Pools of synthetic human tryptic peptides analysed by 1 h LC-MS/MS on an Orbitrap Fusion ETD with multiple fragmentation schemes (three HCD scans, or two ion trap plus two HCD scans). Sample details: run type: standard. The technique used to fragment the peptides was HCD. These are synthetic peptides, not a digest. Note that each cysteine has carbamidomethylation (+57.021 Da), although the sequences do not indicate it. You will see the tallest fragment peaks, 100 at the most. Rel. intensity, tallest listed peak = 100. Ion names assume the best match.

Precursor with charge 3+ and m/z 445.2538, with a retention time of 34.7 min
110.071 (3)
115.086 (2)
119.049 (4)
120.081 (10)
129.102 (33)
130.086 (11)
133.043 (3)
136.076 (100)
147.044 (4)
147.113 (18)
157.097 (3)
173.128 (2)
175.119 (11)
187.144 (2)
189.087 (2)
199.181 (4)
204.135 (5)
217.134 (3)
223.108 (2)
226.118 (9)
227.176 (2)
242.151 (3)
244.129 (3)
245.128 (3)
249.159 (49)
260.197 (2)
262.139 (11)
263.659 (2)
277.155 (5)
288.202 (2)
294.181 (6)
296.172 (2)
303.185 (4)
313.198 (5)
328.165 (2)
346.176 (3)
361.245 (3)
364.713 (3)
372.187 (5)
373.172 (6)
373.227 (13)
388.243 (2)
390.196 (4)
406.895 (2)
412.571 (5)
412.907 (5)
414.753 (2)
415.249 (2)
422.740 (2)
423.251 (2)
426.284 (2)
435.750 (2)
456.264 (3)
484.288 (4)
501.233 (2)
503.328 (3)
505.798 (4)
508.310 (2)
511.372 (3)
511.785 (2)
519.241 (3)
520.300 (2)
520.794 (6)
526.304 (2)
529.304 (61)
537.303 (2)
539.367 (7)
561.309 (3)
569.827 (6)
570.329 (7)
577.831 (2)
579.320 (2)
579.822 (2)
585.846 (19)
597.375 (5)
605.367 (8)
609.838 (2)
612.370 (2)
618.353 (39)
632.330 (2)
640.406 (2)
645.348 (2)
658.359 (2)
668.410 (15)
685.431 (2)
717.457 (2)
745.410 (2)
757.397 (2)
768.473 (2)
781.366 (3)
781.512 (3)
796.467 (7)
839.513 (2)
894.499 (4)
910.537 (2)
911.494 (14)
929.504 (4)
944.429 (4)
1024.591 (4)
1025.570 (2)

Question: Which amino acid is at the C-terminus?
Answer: Lysine (K).

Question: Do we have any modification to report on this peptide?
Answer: Nope.

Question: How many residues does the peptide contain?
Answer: Its length is 11 residues.

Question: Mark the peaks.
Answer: 129.10 [y1-H2O+] | 130.09 [y1-NH3+] | 136.08 [imm Y] | 147.11 [y1+] | 157.10 [int. GV] | 199.18 [int. IL-CO] | 227.18 [int. IL] | 244.13 [y2-H2O+] | 249.16 [a2+] | 262.14 [y2+] | 277.16 [b2+] | 313.20 [int. GVR] | 372.19 [y3-H2O+] | 373.17 [y3-NH3+] | 390.20 [y3+] | 426.28 [int. IGVR] | 501.23 [y4-H2O+] | 519.24 [y4+] | 520.30 [y9-H2O++] | 520.79 [y9-NH3++] | 529.30 [y9++] | 585.85 [y10++] | 632.33 [y5+] | 745.41 [y6+]

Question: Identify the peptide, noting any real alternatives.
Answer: YIGVRILEQDK [firm, 99%]

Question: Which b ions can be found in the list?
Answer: b2.